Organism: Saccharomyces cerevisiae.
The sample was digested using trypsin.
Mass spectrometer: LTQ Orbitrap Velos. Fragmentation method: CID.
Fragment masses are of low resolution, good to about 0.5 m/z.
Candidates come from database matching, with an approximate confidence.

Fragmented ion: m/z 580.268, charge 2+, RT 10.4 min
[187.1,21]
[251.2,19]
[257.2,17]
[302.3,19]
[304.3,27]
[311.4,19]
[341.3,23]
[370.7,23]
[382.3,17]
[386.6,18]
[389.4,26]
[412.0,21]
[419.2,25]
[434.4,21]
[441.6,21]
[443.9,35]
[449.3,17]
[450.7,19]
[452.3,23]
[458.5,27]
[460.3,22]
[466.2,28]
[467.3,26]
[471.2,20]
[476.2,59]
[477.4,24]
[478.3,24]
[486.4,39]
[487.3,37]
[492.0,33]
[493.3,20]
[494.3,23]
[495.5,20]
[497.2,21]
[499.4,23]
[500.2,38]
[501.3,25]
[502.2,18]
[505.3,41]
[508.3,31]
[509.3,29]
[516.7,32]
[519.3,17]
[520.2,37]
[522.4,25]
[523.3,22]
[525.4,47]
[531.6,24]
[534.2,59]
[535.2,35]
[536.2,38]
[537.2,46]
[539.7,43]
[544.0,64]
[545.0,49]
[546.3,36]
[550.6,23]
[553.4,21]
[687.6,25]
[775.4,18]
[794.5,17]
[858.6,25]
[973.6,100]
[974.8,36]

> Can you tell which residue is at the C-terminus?
Lysine, symbol K.

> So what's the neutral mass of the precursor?
1158.521 Da; that is (m/z − 1.00728) times 2.

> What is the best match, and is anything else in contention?
SVDSAM[Oxidation]DAVDK[Label:13C(6)] - 95%

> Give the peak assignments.
y5	553.4
y9	973.6
b2	187.1
b3	302.3
b4	389.4
b5	460.3
y2-NH3	251.2
y9 isotope	974.8

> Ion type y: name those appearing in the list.
y5 and y9.